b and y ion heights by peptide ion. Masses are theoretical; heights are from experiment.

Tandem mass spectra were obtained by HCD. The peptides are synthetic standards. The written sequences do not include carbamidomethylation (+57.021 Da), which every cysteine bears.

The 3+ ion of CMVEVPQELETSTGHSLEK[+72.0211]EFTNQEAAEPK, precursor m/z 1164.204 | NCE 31
<pre>
147.113  5 = y1
244.166  34 = y2
258.145  1 = y5++
373.208  5 = y3
444.245  4 = y4
515.282  4 = y5
520.189  1 = b4
619.258  1 = b5
632.296  4 = y11++
644.325  5 = y6
772.384  4 = y7
796.876  2 = y13++
853.418  1 = y14++
886.427  9 = y8
973.412  1 = b8
987.474  8 = y9
993.974  1 = y17++
1044.498  4 = y18++
1088.014  3 = y19++
1134.543  8 = y10
1138.537  7 = y20++
1203.059  4 = y21++
1215.538  4 = b10
1259.601  7 = y22++
1263.585  7 = y11
1324.122  2 = y23++
1360.115  1 = b23++
1388.151  1 = y24++
1436.678  100 = y25++
1463.701  3 = y12
1486.212  2 = y26++
1488.666  1 = b25++
1550.733  1 = y27++
1705.828  1 = y14
1792.860  2 = y15
1898.862  1 = b17
1986.940  2 = y17
</pre>

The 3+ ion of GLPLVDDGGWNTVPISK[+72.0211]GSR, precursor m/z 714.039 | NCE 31
<pre>
171.113  3 = b2
175.119  3 = y1
262.151  1 = y2
268.166  5 = b3
303.664  1 = y5++
319.172  3 = y3
381.250  4 = b4
408.732  24 = y7++
458.267  2 = y8++
480.318  5 = b5
519.289  1 = y4
565.812  1 = y10++
595.345  1 = b6
606.321  13 = y5
710.372  1 = b7
719.405  5 = y6
816.457  100 = y7
824.415  1 = b9
880.434  1 = y16++
915.526  2 = y8
983.499  1 = b19++
1010.494  2 = b10
1016.573  1 = y9
1124.537  1 = b11
1130.616  1 = y10
1225.585  3 = b12
1324.653  1 = b13
1373.717  1 = y12
</pre>

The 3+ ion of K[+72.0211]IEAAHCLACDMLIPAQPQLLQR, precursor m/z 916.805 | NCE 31
<pre>
175.119  20 = y1
303.178  5 = y2
314.207  9 = b2
377.732  1 = y6++
416.262  1 = y3
441.761  1 = y7++
443.250  2 = b3
514.287  5 = b4
525.806  15 = y9++
529.346  1 = y4
613.786  1 = b10++
671.300  3 = b11++
722.383  3 = b6
754.457  34 = y6
841.939  1 = y14++
882.516  3 = y7
898.431  1 = b15++
934.000  1 = y16++
953.553  7 = y8
1046.505  1 = b18++
1050.605  100 = y9
1082.545  3 = y18++
1163.690  5 = y10
1276.774  1 = y11
1407.814  1 = y12
1795.854  1 = b15
</pre>